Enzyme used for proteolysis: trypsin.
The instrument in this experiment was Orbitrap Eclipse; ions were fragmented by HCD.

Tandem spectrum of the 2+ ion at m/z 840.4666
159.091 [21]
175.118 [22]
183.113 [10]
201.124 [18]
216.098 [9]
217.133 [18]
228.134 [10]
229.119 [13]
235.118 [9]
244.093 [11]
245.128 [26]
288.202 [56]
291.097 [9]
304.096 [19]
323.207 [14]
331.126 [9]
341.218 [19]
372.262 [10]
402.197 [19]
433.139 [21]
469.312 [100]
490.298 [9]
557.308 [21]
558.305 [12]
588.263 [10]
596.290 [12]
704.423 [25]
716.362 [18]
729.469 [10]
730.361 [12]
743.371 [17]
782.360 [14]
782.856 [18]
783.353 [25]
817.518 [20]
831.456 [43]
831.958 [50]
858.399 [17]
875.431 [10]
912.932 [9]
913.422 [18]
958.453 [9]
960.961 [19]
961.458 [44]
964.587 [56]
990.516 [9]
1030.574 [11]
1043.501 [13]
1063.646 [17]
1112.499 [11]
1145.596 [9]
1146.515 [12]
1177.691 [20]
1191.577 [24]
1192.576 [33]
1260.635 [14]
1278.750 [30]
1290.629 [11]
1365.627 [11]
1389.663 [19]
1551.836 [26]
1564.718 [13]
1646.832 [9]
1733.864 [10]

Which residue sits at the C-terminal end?
It is arginine (R).

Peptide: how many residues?
Peptide length = 15 residues.

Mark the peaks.
175.12 is y1, 331.13 is internal-DTN, 402.20 is b4, 490.30 is y4, 704.42 is y6, 716.36 is b7, 817.52 is y7, 831.46 is parent-18^2+, 831.96 is parent-17^2+, 964.59 is y8, 1063.65 is y9, 1177.69 is y10, 1278.75 is y11, 1551.84 is y14

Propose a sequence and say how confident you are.
* KGTDTNVFITILTTR - 0.99
Likely co-fragmented peptide: DGMEYPFIGEGEPHVDGEPGDLR (3+, m/z 839.37): 288.20 is y2, 304.10 is b3, 433.14 is b4, 743.37 is y7, 858.40 is y8, 1191.58 is y11